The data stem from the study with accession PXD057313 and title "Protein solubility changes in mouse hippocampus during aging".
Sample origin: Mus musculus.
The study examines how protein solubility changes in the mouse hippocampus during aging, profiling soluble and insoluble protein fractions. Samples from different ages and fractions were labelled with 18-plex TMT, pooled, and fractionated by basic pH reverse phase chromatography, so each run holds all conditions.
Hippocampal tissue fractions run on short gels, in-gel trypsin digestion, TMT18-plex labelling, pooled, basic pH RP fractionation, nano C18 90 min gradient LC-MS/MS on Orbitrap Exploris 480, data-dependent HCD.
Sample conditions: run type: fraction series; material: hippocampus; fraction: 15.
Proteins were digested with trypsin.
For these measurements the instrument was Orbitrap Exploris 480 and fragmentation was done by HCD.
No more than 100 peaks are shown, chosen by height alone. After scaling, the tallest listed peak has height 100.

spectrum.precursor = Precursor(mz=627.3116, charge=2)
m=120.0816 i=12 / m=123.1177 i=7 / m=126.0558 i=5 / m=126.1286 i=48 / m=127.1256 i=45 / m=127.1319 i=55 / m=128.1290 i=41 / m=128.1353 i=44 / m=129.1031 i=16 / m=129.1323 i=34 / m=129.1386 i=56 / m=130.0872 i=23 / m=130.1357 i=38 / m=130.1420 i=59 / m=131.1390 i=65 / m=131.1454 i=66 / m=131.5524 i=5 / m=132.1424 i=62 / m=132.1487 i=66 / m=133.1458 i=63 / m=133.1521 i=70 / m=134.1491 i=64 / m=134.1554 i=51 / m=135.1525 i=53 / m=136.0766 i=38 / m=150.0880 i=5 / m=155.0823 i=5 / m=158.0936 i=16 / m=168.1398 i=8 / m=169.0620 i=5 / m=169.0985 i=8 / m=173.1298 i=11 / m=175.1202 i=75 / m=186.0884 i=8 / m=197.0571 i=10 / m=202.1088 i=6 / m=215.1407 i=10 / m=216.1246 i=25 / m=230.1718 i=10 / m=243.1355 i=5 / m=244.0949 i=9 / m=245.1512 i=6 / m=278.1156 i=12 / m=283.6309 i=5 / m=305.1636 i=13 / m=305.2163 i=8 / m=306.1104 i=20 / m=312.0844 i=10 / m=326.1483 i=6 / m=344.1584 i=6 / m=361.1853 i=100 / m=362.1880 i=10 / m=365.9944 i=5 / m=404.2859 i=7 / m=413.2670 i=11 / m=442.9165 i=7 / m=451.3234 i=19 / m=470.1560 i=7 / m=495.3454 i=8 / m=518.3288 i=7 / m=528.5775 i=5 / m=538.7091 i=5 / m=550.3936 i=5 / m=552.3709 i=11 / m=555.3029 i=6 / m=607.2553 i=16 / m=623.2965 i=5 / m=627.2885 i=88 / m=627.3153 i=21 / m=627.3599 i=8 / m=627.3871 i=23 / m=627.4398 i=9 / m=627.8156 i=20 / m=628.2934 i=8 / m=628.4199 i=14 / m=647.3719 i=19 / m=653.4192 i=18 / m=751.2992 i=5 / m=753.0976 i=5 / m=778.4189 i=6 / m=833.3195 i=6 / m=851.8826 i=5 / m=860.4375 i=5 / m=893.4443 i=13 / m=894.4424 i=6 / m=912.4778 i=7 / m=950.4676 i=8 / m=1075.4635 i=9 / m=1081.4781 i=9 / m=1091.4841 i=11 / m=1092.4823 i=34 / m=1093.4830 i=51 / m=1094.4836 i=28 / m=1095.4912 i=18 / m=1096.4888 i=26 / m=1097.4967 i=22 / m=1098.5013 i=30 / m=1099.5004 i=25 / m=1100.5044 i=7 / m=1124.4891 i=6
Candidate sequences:
- (tmtpro)-VNEMDGER [near certain]
PTMs: a TMTpro tag on the N-terminus
Theoretical neutral mass: 1252.6042 Da
Mass error: +3.5 ppm
Backbone bonds with an ion: 7 of 7
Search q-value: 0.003
Labelled peaks: 126.1286 [reporter], 127.1256 [reporter], 127.1319 [reporter], 128.1290 [reporter], 128.1353 [reporter], 129.1323 [reporter], 129.1386 [reporter], 130.1357 [reporter], 130.1420 [reporter], 131.1390 [reporter], 131.1454 [reporter], 132.1424 [reporter], 132.1487 [reporter], 133.1458 [reporter], 133.1521 [reporter], 134.1491 [reporter], 134.1554 [reporter], 135.1525 [reporter], 158.0936 [y1-NH3], 175.1202 [y1], 305.2163 [tag ion], 344.1584 [y3-NH3], 361.1853 [y3], 362.1880 [y3 M+1], 404.2859 [b1], 518.3288 [b2], 607.2553 [y5], 627.3153 [parent++], 647.3719 [b3], 778.4189 [b4], 833.3195 [y7-NH3], 893.4443 [b5], 894.4424 [b5 M+1], 950.4676 [b6]